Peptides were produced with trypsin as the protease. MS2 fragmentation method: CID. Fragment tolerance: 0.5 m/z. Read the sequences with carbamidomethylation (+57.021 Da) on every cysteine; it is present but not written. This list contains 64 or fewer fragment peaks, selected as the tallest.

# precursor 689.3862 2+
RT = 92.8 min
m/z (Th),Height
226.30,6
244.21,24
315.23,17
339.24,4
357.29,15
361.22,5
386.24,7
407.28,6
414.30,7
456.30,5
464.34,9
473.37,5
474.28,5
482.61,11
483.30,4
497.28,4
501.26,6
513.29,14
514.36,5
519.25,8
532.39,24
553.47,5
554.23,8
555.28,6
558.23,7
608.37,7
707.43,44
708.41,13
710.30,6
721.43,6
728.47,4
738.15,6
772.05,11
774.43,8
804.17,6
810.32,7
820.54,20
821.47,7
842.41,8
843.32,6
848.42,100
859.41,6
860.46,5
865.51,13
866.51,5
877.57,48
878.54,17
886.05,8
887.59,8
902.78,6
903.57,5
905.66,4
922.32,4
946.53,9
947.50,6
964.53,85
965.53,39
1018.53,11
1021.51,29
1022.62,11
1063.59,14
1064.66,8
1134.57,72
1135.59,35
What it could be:
1. AGWVSGLGHGVLPK, probability 0.99
Chemical formula: C64H100N18O16; Theoretical neutral mass: 1376.7565 Da; Cleavages seen: 10 of 13; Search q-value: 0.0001; Protein match: Uroporphyrinogen decarboxylase (B9G79_02225, A0A1Z3N4R5); Species: Bdellovibrio bacteriovorus; Stretches of unproven order: A1-W3, P13-K14
Peak identities: 964.53 (y10); 1134.57 (b12); 877.57 (y9); 707.43 (y7); 965.53 (y10 13C); 1135.59 (b12 13C); 1021.51 (b11); 244.21 (y2); 532.39 (y11++); 820.54 (y8); 878.54 (y9 13C); 315.23 (b3); 357.29 (y3); 513.29 (y5); 1063.59 (y11); 708.41 (y7 13C); 865.51 (b9); 1022.62 (b11 13C); 946.53 (y10-H2O); 1064.66 (y11 13C); 414.30 (b4); 558.23 (b6); 821.47 (y8 13C); 386.24 (a4); 710.30 (b8-H2O); 501.26 (b5); 514.36 (y5 13C); 866.51 (b9 13C); 456.30 (y4); 473.37 (a5); 483.30 (b5-H2O); 728.47 (b8); 339.24 (y3-H2O)